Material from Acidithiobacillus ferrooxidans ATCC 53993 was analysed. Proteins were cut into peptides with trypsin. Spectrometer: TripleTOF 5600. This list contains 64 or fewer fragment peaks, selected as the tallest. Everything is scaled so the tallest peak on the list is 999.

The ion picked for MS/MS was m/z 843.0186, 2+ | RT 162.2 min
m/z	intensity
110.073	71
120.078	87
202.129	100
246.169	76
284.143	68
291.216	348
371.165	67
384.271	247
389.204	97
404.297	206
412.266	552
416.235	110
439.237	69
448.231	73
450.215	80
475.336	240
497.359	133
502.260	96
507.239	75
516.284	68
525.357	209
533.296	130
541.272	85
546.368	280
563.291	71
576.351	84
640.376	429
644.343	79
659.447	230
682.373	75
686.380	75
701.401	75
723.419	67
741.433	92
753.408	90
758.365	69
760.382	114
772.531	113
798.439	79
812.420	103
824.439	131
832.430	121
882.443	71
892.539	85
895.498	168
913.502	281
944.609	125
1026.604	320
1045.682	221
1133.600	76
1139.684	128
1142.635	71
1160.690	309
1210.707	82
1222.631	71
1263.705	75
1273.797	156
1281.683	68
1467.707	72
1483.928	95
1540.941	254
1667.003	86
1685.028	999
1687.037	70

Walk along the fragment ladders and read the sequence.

The 2+ precursor at m/z 843.0186 corresponds to a neutral mass of 1684.023 Da.

y ladder (C-terminus first), start = water + proton (19.018):
y1 291.216: +272.198 = K(+144.10)
y2 404.297: +113.081 = L/I
y3 475.336: +71.039 = A
y4 546.368: +71.032 = A
y5 659.447: +113.079 = L/I
y6 772.531: +113.084 = L/I
y8 944.609: +172.078 = a gap (could be A + T, in either order)
y10 1160.690: +216.081 = a gap (could be D + T, or E + S, in either order)
y(n) 1483.928: +323.238 = an open gap
Delta (MH+ - last y): 201.10 = G with the terminal +144.10

The b ions, taken from the N-terminus, build up from a proton (1.007):
b1 202.129: +201.122 = G with the terminal +144.10
b3 412.266: +210.137 = a gap (could be L/I + P, in either order)
b4 525.357: +113.091 = L/I
b5 640.376: +115.019 = D
b6 741.433: +101.057 = T
b8 913.502: +172.069 = a gap (could be A + T, in either order)
b9 1026.604: +113.102 = L/I
b10 1139.684: +113.080 = L/I
b11 1210.707: +71.023 = A
Step from the last b ion to MH+ less water: 456.31 = an open gap

Putting the steps together: (itraq4)-G(210.137 Da)LDT(172.069 Da)LLAALK(itraq4). This is not a full sequence. L = Leu or Ile.

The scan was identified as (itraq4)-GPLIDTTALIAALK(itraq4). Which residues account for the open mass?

210.137: PL, 210.137 by calculation
172.069: TA, 172.085 by calculation
Peptide mass: 1684.038 Da (calculated).

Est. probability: 0.99
Ion assignments:
291.216	y1
404.297	y2
475.336	y3
546.368	y4
659.447	y5
772.531	y6
944.609	y8
1045.682	y9
1160.690	y10
1273.797	y11
1483.928	y13
202.129	b1
412.266	b3
525.357	b4
640.376	b5
741.433	b6
913.502	b8
1026.604	b9
1139.684	b10
1210.707	b11
723.419	b6-H2O
895.498	b8-H2O
384.271	a3
1685.028	p